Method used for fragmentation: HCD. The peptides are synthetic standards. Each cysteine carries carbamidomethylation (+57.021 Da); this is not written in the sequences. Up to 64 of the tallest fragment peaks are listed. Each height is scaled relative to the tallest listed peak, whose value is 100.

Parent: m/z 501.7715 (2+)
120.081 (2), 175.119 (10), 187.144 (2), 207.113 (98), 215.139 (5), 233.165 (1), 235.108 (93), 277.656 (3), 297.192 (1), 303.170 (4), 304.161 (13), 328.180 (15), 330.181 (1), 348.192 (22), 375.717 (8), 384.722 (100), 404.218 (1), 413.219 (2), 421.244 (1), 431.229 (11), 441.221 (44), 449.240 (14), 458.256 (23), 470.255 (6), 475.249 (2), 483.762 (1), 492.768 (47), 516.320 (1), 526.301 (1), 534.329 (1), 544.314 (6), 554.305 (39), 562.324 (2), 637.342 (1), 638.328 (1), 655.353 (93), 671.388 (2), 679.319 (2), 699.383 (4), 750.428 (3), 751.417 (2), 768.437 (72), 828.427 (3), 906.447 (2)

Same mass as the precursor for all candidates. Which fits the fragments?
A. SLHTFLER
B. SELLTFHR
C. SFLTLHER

C, which is SFLTLHER.

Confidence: 0.99
Fragment ions:
- 175.119: y1
- 304.161: y2
- 441.221: y3
- 554.305: y4
- 277.656: y4²⁺
- 655.353: y5
- 328.180: y5²⁺
- 768.437: y6
- 384.722: y6²⁺
- 458.256: y7²⁺
- 235.108: b2
- 348.192: b3
- 449.240: b4
- 562.324: b5
- 699.383: b6
- 828.427: b7
- 637.342: y5-H2O
- 638.328: y5-NH3
- 750.428: y6-H2O
- 751.417: y6-NH3
- 375.717: y6-H2O²⁺
- 330.181: b3-H2O
- 431.229: b4-H2O
- 544.314: b5-H2O
- 207.113: a2
- 421.244: a4
- 534.329: a5
- 671.388: a6
- 492.768: precursor-H2O²⁺
- 187.144: LT-CO internal
- 215.139: LT internal
- 120.081: imm. F